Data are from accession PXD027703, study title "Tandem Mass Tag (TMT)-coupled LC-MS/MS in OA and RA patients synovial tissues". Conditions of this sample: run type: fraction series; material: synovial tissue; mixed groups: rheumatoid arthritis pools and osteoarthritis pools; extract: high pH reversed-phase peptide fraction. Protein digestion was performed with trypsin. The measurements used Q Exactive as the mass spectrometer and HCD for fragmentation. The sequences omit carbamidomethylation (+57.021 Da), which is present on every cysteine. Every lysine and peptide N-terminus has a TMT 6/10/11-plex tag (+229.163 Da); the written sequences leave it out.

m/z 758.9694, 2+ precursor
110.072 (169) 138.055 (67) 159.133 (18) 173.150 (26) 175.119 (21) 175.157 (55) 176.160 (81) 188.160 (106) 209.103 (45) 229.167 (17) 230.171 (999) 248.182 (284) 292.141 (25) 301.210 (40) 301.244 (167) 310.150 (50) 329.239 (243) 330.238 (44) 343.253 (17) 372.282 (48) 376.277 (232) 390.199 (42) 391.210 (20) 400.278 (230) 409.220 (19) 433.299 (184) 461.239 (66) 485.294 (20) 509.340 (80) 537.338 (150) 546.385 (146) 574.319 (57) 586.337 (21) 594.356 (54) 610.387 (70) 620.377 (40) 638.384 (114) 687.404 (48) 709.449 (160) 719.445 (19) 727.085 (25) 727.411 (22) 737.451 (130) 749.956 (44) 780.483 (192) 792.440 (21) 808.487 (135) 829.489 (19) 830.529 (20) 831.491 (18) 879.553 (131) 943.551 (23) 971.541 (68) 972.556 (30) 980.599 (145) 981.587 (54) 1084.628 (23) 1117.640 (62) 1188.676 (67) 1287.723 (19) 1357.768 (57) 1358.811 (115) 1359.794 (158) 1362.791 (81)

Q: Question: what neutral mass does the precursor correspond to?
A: 1515.924 Da [(m/z − 1.00728) × 2].

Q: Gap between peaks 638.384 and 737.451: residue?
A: A residue mass of 99.068, that of valine (V), matches the observed gap of 99.067.

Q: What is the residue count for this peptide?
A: 10 residues.

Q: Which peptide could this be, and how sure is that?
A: {"VAHTVAYLGK": "99%"}

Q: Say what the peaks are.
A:
110.072: immonium H
209.103: AH internal
230.171: tag ion
292.141: AHT-H2O internal
301.244: a1
310.150: AHT internal
329.239: b1
372.282: a2
376.277: y1
400.278: b2
409.220: AHTV internal
433.299: y2
509.340: a3
537.338: b3
546.385: y3
586.337: y9-NH3 2+
610.387: a4
620.377: b4-H2O
638.384: b4
709.449: y4
719.445: b5-H2O
737.451: b5
749.956: parent-H2O 2+
780.483: y5
808.487: b6
879.553: y6
971.541: b7
980.599: y7
1084.628: b8
1117.640: y8
1188.676: y9

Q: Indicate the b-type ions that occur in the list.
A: b1, b2, b3, b4, b5, b6, b7 and b8.

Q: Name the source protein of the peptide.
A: Prostaglandin E synthase (PTGES, O14684), residues 111 to 120.

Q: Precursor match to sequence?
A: Theory gives m/z 758.9662; the error is then +4.2 ppm.

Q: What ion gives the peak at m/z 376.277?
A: The ion y1 accounts for m/z 376.277: the last residue (K), charge 1+.